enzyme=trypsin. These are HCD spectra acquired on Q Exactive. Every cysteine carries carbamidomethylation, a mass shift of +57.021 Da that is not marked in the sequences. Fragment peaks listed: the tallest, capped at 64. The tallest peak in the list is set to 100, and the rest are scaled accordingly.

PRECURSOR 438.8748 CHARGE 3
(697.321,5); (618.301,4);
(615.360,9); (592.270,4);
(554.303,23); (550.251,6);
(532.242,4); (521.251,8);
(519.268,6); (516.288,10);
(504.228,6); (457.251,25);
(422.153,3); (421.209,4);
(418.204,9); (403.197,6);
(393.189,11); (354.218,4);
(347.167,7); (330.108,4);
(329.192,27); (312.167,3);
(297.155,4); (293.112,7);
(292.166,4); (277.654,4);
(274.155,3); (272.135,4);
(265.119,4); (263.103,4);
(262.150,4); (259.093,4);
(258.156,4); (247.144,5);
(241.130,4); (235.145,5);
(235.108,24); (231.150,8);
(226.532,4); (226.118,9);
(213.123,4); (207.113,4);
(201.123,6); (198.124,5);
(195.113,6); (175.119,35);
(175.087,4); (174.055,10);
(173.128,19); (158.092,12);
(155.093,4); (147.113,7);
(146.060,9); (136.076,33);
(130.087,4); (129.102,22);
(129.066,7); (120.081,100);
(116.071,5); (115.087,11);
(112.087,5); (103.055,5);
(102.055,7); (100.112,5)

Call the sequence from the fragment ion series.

From precursor m/z 438.8748 and charge 3+, the neutral mass comes to 1313.603 Da.

Beginning at water plus a proton (19.018), read the y ions from the C-terminus:
y1 175.119: +156.101 = R
y3 393.189: +218.070 = a gap that could be A + M(+15.99), or M + S
y4 521.251: +128.062 = Q
y5 618.301: +97.050 = P
MH+ - last y ion: 696.31 = a gap (residues unknown)

The b ions, taken from the N-terminus, build up from a proton (1.007):
b2 292.166: +291.159 = a gap that could be K + Y
b3 421.209: +129.043 = E
b4 550.251: +129.042 = E
b5 697.321: +147.070 = F

What the steps support is (291.159 Da)EEFPQ(218.070 Da)R; they leave the rest open.

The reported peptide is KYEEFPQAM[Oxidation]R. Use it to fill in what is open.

291.159 Da is KY, whose residues add up to 291.158.
218.070 Da is AM[Oxidation], whose residues add up to 218.073.
The peptide's calculated mass is 1313.607 Da.

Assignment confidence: 0.99
Explained peaks:
  175.119 y1+
  393.189 y3+
  521.251 y4+
  618.301 y5+
  292.166 b2+
  421.209 b3+
  550.251 b4+
  697.321 b5+
  158.092 y1-NH3+
  258.156 y2-CH4SO+
  329.192 y3-CH4SO+
  457.251 y4-CH4SO+
  504.228 y4-NH3+
  554.303 y5-CH4SO+
  274.155 b2-H2O+
  403.197 b3-H2O+
  532.242 b4-H2O+
  297.155 internal PQA
  422.153 internal YEE
  102.055 immonium E
  112.087 immonium R-NH3
  120.081 immonium F
  136.076 immonium Y